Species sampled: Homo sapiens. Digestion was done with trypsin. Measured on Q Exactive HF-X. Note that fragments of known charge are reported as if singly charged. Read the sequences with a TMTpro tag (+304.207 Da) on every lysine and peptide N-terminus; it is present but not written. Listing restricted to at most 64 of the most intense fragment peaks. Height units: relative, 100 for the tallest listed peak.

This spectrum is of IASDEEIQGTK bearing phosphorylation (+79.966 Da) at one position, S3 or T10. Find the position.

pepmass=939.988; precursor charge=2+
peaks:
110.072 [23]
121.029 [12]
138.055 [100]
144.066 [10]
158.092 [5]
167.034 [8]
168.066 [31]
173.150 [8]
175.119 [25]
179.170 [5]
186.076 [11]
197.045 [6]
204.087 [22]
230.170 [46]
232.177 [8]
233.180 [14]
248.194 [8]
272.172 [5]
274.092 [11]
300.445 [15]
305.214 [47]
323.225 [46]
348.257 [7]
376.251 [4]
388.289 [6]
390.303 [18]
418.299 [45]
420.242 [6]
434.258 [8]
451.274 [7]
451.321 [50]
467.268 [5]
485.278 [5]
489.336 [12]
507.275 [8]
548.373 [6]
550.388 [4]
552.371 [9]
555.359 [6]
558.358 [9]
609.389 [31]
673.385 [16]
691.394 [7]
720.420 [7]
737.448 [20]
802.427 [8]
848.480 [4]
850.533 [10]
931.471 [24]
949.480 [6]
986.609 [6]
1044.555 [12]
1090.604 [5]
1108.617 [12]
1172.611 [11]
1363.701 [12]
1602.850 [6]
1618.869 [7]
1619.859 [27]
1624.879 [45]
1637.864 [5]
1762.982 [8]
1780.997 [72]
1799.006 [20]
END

The answer is S3, corresponding to IAS(+79.97)DEEIQGTK. Placement on S3 fits y3 at 609.389, y4 at 737.448 and y7 at 1108.617; placement on T10 does not.

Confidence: very strong, 99%
Annotation:
| m/z | ion |
|---|---|
| 451.32 | y1 |
| 305.21 | intact tag |
| 418.30 | b1 |
| 609.39 | y3 |
| 931.47 | precursor-NH3++ |
| 737.45 | y4 |
| 390.30 | a1 |
| 673.39 | b4-H3PO4 |
| 1363.70 | y10-H3PO4 |
| 489.34 | b2 |
| 1108.62 | y7 |
| 1044.56 | b7-H3PO4 |
| 1172.61 | b8-H3PO4 |
| 850.53 | y5 |
| 552.37 | y2 |
| 558.36 | b3-H3PO4 |
| 802.43 | b5-H3PO4 |
| 720.42 | y4-NH3 |
| 1090.60 | y7-H2O |